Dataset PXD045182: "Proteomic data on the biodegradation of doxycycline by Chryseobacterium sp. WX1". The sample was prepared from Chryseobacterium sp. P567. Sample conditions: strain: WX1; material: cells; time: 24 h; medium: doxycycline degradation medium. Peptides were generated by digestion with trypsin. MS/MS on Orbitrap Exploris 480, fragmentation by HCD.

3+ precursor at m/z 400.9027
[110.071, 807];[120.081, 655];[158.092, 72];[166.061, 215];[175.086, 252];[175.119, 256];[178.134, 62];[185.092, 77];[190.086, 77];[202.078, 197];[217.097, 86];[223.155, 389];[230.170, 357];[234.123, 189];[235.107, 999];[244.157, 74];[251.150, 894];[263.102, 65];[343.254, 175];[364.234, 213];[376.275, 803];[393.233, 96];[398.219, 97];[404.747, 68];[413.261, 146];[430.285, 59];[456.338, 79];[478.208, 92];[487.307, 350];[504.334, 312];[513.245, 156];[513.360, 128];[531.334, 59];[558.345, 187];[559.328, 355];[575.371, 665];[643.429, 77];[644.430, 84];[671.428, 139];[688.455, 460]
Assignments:
376.28: y_1 +K(+229.16)
504.33: y_2 +Q
575.37: y_3 +A
688.46: y_4 +I
413.26: y_5^2 +H
263.10: b_2 +DF
513.25: b_4 +LH
487.31: y_2-NH3
244.16: y_2-NH3^2
558.35: y_3-NH3
671.43: y_4-NH3
404.75: y_5-NH3^2
235.11: a_2
223.16: internal LH-CO
251.15: internal LH
364.23: internal LHI
398.22: internal FLH
110.07: H immonium
120.08: F immonium
230.17: intact tag
Call: DFLHIAQK(+229.16) - almost certain, 99%
Elemental formula: C53[13C]4H90N13[15N]O14
Matched intensity: 74%
Bonds covered: 6 of 7
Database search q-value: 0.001
Measured neutral mass: 1199.686 Da